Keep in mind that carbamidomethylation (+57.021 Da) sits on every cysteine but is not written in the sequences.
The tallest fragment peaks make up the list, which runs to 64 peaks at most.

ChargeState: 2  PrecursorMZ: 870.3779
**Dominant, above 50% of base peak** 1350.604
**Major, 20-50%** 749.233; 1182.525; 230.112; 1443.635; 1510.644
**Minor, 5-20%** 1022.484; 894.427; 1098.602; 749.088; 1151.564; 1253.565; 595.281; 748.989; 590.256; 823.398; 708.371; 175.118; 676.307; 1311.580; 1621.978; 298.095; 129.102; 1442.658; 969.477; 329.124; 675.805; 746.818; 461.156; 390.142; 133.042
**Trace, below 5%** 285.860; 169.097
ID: TQCPACQADIMTSTR
Match confidence: secure, 99%
PTMs: only the fixed ones; Molecular formula: C67H114N22O26S3; Matched intensity: 62%; Cleavages seen: 10 of 14; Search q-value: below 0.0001; Taxon: Mytilus edulis
Labelled peaks: 175.118 [y1], 595.281 [y5], 708.371 [y6], 823.398 [y7], 894.427 [y8], 1022.484 [y9], 1182.525 [y10], 1253.565 [y11], 1350.604 [y12], 675.805 [y12^2], 1510.644 [y13], 230.112 [b2], 390.142 [b3], 746.818 [y13-18^2], 169.097 [PA internal], 329.124 [CPA internal], 133.042 [imm. C(cam)], 676.307 [y12^2+i]

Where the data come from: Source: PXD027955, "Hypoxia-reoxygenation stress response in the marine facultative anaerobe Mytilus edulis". The origin of the sample is Mytilus edulis. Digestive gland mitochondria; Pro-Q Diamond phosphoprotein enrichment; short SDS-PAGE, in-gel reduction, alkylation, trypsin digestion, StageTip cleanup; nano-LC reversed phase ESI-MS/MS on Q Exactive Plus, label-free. Recorded for this sample: material: digestive gland mitochondria; extract: phosphoprotein enrichment; treatment: hypoxia-reoxygenation (10 min anoxia, 15 min reoxygenation). Enzymatic digestion was performed using trypsin.